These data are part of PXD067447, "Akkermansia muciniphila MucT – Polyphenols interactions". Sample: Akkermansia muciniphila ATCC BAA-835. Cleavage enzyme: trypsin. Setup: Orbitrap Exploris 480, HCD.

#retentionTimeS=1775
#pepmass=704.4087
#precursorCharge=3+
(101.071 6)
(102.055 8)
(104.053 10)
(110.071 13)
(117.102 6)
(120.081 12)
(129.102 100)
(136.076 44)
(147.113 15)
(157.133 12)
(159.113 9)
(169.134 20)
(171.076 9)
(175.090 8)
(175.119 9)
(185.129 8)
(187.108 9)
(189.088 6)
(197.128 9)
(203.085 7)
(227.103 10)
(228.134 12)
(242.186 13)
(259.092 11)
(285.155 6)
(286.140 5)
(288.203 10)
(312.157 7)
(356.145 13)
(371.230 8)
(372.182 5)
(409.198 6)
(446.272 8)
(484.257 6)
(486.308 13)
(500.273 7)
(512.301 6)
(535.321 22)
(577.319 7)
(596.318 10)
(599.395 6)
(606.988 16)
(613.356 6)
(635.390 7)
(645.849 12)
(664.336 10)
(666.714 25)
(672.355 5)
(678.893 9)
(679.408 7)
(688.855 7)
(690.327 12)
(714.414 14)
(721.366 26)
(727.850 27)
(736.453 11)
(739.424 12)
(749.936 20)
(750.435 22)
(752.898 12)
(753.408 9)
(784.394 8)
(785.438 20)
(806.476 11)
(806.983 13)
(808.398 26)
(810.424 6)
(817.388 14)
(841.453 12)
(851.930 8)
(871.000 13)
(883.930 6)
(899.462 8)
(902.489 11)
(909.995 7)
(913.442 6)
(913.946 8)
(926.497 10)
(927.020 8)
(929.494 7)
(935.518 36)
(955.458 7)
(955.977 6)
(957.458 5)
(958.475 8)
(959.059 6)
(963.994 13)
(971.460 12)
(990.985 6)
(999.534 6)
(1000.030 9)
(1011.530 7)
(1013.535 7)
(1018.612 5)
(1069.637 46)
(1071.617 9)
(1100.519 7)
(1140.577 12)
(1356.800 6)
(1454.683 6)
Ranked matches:
* IKEEIAASSLPEAVRASVLK, probability 0.99
Mods: none; Calculated monoisotopic mass: 2110.1998 Da; Share of listed intensity explained: 33%; Protein: Uncharacterized protein (Amuc_1409, B2UKV9); Residues: 84-103; Protein's organism: Akkermansia muciniphila; Observed mass: 2110.204 Da
Assignments:
- Imm-E, 102.055
- y1-H2O+, 129.102
- y1+, 147.113
- b2+, 242.186
- b3+, 371.230
- b4+, 500.273
- y10++, 535.321
- b5+, 613.356
- y19+++, 666.714
- y13++, 678.893
- y14++, 714.414
- y15++, 749.936
- y15++ 13C, 750.435
- y16++, 806.476
- y16++ 13C, 806.983
- y17++, 871.000
- b9+, 929.494
- y18++, 935.518
- y10+, 1069.637
- y13+, 1356.800
Apparently also in the isolation window: KVSVEELPEEYSGSMTLGR, 3+, precursor 704.35. Ions: y1+ 175.119, y4+ 446.272, b6+ 672.355, y7+ 721.366, b7+ 785.438, y8+ 808.398, y9+ 971.460, b9+ 1011.530, b10+ 1140.577